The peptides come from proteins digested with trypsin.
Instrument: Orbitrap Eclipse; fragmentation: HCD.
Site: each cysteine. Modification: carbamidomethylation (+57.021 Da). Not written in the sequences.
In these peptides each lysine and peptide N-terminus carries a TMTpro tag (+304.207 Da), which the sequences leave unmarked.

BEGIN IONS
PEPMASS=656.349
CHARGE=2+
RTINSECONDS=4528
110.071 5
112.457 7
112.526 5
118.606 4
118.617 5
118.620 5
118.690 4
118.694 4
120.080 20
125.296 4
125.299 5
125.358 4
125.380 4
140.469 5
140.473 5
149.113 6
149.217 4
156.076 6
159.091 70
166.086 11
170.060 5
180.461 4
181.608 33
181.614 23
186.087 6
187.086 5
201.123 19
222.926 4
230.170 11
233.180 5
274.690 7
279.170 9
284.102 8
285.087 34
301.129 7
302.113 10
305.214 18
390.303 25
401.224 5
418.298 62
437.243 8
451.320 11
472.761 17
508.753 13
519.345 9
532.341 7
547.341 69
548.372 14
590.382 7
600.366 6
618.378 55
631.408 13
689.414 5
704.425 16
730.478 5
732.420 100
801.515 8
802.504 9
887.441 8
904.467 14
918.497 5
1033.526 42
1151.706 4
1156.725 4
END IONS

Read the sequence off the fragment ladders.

Taking the precursor at m/z 656.349 with its charge of 2+, we get a neutral mass of 1310.683 Da.

From a start of one proton (1.007), the b ions read from the N-terminal end:
b1 418.298: +417.291 = L/I with the terminal +304.21
b2 547.341: +129.043 = E
b3 618.378: +71.037 = A
b4 732.420: +114.042 = N
b5 918.497: +186.077 = W
b6 1033.526: +115.029 = D
Going from the last b ion to the whole peptide (MH+ minus water): 260.15 = a gap that fits F + L/I (order open)

From these steps alone: LEANWD[gap 260.15]. Each L may be isoleucine.

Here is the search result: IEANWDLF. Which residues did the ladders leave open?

260.15: LF, 260.152 by calculation
The peptide's calculated mass is 1310.683 Da.

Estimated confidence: 0.99
Fragment annotation: 120.080 -> Imm-F | 159.091 -> Imm-W | 166.086 -> y1 | 186.087 -> internal-AN | 279.170 -> y2 | 301.129 -> internal-NW | 302.113 -> internal-WD | 305.214 -> cleaved tag | 390.303 -> a1 | 418.298 -> b1 | 519.345 -> a2 | 547.341 -> b2 | 590.382 -> a3 | 600.366 -> b3-H2O | 618.378 -> b3 | 704.425 -> a4 | 732.420 -> b4 | 918.497 -> b5 | 1033.526 -> b6